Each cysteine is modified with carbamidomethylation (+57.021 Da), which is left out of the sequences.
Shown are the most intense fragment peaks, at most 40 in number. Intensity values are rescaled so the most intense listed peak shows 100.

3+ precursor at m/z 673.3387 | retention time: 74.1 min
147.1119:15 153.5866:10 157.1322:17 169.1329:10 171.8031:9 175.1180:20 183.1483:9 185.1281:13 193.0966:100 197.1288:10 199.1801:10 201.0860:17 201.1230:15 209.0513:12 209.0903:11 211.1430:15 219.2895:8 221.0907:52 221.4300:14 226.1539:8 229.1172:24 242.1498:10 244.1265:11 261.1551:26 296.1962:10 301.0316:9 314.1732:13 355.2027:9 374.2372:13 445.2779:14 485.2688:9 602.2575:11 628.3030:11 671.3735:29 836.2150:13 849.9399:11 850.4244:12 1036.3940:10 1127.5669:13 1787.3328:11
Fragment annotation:
  147.1119 y1
  261.1551 y2
  374.2372 y3
  445.2779 y4
  671.3735 y6
  849.9399 y16^2+
  221.0907 b2
  244.1265 y2-NH3
  628.3030 y12-NH3^2+
  193.0966 a2
  157.1322 int. AL-CO
  185.1281 int. AL
  201.0860 int. EA
  201.1230 int. VE-CO
  229.1172 int. VE
  314.1732 int. EAL
Interpretation: GYVEALLDGAKDDPEALNK 0.90
Precursor neutral mass: 2016.994 Da; Order not fixed by the main ion series: G1-Y2, E4-D13, P14-E15

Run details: Species sampled: Nitrospira moscoviensis. Sample details: run type: fraction series; strain: M-1; genome: NZ_CP011801.1; material: cells; medium: NOB mineral salts medium with nitrite; setting: membrane bioreactor, steady state; extract: soluble protein fraction, high pH reversed-phase fractionated; fraction: high pH fraction 8. Digestion enzyme: trypsin. Measurements were performed with Q Exactive as the instrument.